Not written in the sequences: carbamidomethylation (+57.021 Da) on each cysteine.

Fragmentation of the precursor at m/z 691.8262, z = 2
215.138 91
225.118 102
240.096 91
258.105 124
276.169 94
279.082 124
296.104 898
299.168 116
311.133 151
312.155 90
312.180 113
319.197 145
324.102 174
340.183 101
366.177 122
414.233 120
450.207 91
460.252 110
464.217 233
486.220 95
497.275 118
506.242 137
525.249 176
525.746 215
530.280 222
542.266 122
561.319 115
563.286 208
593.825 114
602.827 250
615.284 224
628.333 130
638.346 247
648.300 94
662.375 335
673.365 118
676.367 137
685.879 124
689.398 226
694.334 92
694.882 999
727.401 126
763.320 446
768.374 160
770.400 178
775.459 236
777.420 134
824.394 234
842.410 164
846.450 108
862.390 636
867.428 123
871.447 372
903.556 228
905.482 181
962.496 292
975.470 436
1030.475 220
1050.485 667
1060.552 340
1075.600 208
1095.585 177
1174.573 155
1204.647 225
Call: CYPGGATIVMDAK
Assignment confidence: 99%
Precursor mass error: +0.6 ppm | Matched intensity: 24% | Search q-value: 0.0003 | Precursor neutral mass: 1381.638 Da | Order taken from the database: C1-Y2, G5-A6, D11-K13
Peak identities: 296.104 = a2, 324.102 = b2, 464.217 = y4, 497.275 = int. PGGATI, 530.280 = y11^2+, 563.286 = y5, 676.367 = y6, 777.420 = y7, 905.482 = y9, 962.496 = y10, 1050.485 = b10

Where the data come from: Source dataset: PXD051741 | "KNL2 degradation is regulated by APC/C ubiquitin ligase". The analysed material came from Arabidopsis thaliana. Recorded for this sample: extract: IgG bead affinity purification, in-gel tryptic digest. Proteins were digested with trypsin. Spectra from maXis.